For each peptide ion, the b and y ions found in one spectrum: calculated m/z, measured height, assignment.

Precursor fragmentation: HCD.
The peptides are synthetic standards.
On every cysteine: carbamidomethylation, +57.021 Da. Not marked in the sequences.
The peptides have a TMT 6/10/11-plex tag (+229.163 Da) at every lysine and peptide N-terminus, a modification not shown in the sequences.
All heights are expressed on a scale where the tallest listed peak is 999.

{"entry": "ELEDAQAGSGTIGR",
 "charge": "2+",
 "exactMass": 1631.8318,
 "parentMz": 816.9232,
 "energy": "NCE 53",
 "mz": [175.119, 232.140, 345.224, 359.213, 472.297, 503.294, 590.326, 601.339, 647.347, 716.366, 718.384, 787.404, 915.462, 917.480],
 "h": [500, 150, 90, 999, 290, 40, 20, 200, 30, 759, 20, 130, 50, 50],
 "ann": ["y1", "y2", "y3", "b1", "b2", "y5", "y6", "b3", "y7", "b4", "y8", "b5", "b6", "y10"]}

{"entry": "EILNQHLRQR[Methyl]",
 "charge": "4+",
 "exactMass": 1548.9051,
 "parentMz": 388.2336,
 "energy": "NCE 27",
 "mz": [189.135, 293.693, 317.193, 322.518, 359.213, 360.212, 362.222, 426.252, 472.297, 473.294, 483.273, 539.815, 585.381, 586.378, 699.424],
 "h": [40, 60, 10, 20, 390, 60, 160, 230, 739, 150, 999, 150, 100, 30, 20],
 "ann": ["y1", "y4 2+", "y2", "y7 3+", "b1", "y8 3+", "y5 2+", "y6 2+", "b2", "y3", "y7 2+", "y8 2+", "b3", "y4", "b4"]}

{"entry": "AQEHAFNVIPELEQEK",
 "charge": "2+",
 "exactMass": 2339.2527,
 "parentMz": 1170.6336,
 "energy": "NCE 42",
 "mz": [301.207, 376.276, 429.266, 505.318, 558.308, 563.796, 633.377, 695.367, 762.419, 766.405, 875.504, 913.473, 1004.546, 1027.516, 1101.599, 1126.584, 1214.683, 1239.668],
 "h": [500, 500, 599, 200, 999, 30, 210, 789, 100, 460, 100, 160, 30, 400, 290, 120, 40, 30],
 "ann": ["b1", "y1", "b2", "y2", "b3", "b8 2+", "y3", "b4", "y4", "b5", "y5", "b6", "y6", "b7", "y7", "b8", "y8", "b9"]}

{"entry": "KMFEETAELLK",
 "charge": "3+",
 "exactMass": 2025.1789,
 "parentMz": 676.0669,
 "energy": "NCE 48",
 "mz": [294.218, 359.738, 376.276, 433.272, 489.360, 497.793, 562.315, 587.428, 602.444, 612.839, 648.357, 712.878, 718.469, 731.486, 802.524, 865.537, 903.571, 994.580, 1123.622, 1224.670, 1424.750],
 "h": [360, 300, 999, 210, 509, 480, 470, 270, 210, 310, 140, 90, 90, 90, 70, 40, 20, 70, 70, 30, 20],
 "ann": ["b1 2+", "b2 2+", "y1", "b3 2+", "y2", "b4 2+", "b5 2+", "b1", "y3", "b6 2+", "b7 2+", "b8 2+", "b2", "y4", "y5", "b3", "y6", "b4", "b5", "b6", "b8"]}

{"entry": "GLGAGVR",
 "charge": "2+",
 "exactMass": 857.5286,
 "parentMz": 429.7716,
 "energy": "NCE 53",
 "mz": [175.119, 274.187, 287.192, 331.209, 400.276, 457.297, 459.267, 528.334, 572.352, 585.356],
 "h": [829, 50, 519, 70, 330, 999, 70, 420, 70, 170],
 "ann": ["y1", "y2", "b1", "y3", "b2", "b3", "y5", "b4", "y6", "b5"]}

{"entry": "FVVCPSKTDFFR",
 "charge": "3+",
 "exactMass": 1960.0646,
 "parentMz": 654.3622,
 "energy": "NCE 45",
 "mz": [175.119, 322.187, 377.239, 469.256, 476.307, 575.375, 584.283, 613.840, 685.330, 693.856, 735.406, 743.390, 746.915, 792.924, 919.491, 1042.588, 1129.620, 1226.673, 1386.704, 1485.772],
 "h": [729, 140, 999, 819, 859, 440, 80, 30, 80, 30, 170, 20, 70, 10, 70, 10, 20, 90, 40, 20],
 "ann": ["y1", "y2", "b1", "y3", "b2", "b3", "y4", "y8 2+", "y5", "y9 2+", "b4", "y10 2+", "b9 2+", "y11 2+", "b6", "y6", "y7", "y8", "y9", "y10"]}

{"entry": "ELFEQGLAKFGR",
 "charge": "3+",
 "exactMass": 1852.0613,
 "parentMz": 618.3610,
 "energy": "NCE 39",
 "mz": [175.119, 232.140, 359.213, 368.737, 379.209, 404.256, 460.798, 472.297, 489.308, 553.338, 617.859, 619.365, 691.393, 736.467, 737.937, 747.935, 748.408, 807.504, 811.471, 839.982, 876.466, 920.588, 933.488, 977.609, 1046.572, 1105.668, 1117.609, 1234.711, 1381.779],
 "h": [489, 143, 877, 61, 245, 143, 122, 816, 224, 877, 245, 918, 367, 82, 326, 632, 999, 184, 102, 428, 143, 61, 367, 184, 82, 61, 41, 61, 41],
 "ann": ["y1", "y2", "b1", "y4 2+", "y3", "y5 2+", "y6 2+", "b2", "y7 2+", "y8 2+", "y9 2+", "b3", "y10 2+", "y4", "b9 2+", "y11 2+", "b4", "y5", "b10 2+", "b11 2+", "b5", "y6", "b6", "y7", "b7", "y8", "b8", "y9", "y10"]}

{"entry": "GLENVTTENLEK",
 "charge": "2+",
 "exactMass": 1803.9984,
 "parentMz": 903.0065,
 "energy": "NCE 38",
 "mz": [287.192, 376.276, 400.276, 505.318, 529.318, 618.402, 643.361, 732.445, 742.430, 843.477, 861.488, 944.525, 962.536, 1063.583, 1073.568, 1162.652, 1187.611, 1276.695, 1300.695, 1405.737, 1429.737],
 "h": [492, 999, 449, 463, 652, 232, 956, 362, 507, 319, 159, 145, 217, 362, 217, 87, 246, 116, 87, 58, 101],
 "ann": ["b1", "y1", "b2", "y2", "b3", "y3", "b4", "y4", "b5", "b6", "y5", "b7", "y6", "y7", "b8", "y8", "b9", "y9", "b10", "y10", "b11"]}